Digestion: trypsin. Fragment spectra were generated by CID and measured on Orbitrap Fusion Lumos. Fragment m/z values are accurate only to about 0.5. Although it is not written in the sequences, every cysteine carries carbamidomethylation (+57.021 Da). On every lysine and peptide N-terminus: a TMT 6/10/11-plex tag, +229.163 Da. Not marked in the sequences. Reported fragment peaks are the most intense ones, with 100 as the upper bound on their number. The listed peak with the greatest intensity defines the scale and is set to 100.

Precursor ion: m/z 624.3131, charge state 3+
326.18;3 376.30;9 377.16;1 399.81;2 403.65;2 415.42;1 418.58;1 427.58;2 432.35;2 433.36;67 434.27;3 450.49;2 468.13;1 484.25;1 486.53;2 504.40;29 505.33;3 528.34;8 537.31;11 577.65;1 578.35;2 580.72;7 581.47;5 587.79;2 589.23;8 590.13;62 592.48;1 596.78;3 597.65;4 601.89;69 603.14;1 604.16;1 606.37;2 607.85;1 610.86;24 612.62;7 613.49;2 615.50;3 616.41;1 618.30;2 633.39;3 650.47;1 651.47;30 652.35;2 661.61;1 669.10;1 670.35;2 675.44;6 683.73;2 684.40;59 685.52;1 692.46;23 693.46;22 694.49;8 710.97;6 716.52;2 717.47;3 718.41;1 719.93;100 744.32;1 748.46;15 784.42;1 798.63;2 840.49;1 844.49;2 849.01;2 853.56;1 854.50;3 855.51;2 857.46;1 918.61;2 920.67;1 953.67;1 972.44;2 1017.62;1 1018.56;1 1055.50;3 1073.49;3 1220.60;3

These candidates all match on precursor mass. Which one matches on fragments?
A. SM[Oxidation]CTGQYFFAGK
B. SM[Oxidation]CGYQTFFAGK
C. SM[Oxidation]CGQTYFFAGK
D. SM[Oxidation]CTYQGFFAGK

SM[Oxidation]CGYQTFFAGK, labeled B. The matched b and y ions number 9 for A, 12 for B, 9 for C and 10 for D.

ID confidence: 99%
Fragment annotation:
y4²⁺	326.18
y1	376.30
y1 iso1	377.16
y2	433.36
y2 iso1	434.27
y3	504.40
y3 iso1	505.33
b7-H2O²⁺	528.34
b7²⁺	537.31
b8-H2O²⁺	601.89
b3-H2O	606.37
b8²⁺	610.86
y9-H2O²⁺	615.50
y4-H2O	633.39
y4	651.47
y4 iso1	652.35
b9-H2O²⁺	675.44
b9²⁺	684.40
b10-H2O²⁺	710.97
b10²⁺	719.93
b11²⁺	748.46
y5	798.63
b6	972.44
b7-H2O	1055.50
b7	1073.49
b8	1220.60